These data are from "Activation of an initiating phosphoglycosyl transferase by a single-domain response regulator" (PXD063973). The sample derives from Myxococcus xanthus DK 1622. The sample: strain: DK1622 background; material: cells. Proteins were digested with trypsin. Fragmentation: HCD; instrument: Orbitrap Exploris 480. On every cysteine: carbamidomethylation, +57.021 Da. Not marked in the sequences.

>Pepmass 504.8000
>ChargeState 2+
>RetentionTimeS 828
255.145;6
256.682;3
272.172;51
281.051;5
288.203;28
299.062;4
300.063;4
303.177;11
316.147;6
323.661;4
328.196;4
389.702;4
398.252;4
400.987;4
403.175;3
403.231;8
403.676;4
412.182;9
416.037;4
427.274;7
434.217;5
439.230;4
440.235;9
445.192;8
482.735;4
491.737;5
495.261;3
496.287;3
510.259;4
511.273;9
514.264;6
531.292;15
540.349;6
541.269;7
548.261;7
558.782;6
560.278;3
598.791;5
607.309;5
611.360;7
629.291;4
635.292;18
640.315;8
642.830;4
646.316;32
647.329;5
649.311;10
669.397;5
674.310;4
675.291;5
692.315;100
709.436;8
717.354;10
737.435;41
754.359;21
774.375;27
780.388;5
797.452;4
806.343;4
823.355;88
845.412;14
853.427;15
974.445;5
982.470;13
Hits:
* AGIRPLEPR, 75%
Explained peaks:
272.172,y2
611.360,y5
398.252,b4
737.435,b7
255.145,y2-NH3
709.436,a7
496.287,prec-NH3^2
Likely interfering peptide: AKQVIEAGADQDLR, charge 3, m/z 505.27; its peaks: y2 288.203, b3 328.196, y3 403.231, y4 531.292, b5 540.349, y5 646.316, b6 669.397, y6 717.354, y7 774.375, b8 797.452, y8 845.412